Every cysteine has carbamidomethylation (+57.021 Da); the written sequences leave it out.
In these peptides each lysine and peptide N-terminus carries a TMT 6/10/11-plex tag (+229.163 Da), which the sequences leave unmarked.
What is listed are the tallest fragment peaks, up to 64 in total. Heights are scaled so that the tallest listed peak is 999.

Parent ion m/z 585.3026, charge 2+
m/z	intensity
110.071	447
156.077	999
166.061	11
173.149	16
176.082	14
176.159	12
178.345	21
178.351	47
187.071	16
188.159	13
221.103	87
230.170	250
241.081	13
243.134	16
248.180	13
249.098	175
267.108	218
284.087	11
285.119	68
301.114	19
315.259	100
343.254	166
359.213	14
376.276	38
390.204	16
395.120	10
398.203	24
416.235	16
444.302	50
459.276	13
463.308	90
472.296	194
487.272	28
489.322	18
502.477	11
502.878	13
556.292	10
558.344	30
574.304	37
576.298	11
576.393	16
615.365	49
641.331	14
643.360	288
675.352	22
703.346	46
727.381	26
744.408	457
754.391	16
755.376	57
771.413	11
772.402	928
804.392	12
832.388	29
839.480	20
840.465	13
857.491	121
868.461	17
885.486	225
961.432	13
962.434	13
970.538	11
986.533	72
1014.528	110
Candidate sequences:
1. LENGELEH (99%)
Share of listed intensity explained: 83%
Cleavages seen: 6 of 7
Measured neutral mass: 1168.591 Da
Specificity: one end was not made by the enzyme
Residues whose order the peaks leave open: N3-G4
Peaks accounted for:
ion	m/z
y(1)+	156.077
b(5)+	772.402
a(5)+	744.408
immonium H	110.071
b(4)+	643.360
cleaved tag	230.170
b(6)+	885.486
y(2)-H2O+	267.108
b(2)+	472.296
b(1)+	343.254
a(6)+	857.491
b(7)+	1014.528
a(1)+	315.259
a(7)+	986.533
y(2)+	285.119
b(5)-NH3+	755.376
a(2)+	444.302
a(4)+	615.365
a(3)+	558.344
y(3)+	398.203
ENG internal	301.114
b(6)-NH3+	868.461
GE internal	187.071
b(5)-H2O+	754.391
EL internal	243.134
precursor-H2O++	576.298

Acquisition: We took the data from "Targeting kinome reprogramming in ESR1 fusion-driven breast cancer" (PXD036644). The study covers Homo sapiens and Mus musculus. Sample details: material: patient-derived xenograft tumor; clinical group: ER-positive breast cancer; fraction: 05. The proteins were cleaved with trypsin. Fragmentation was carried out by HCD, with LTQ Orbitrap as the instrument.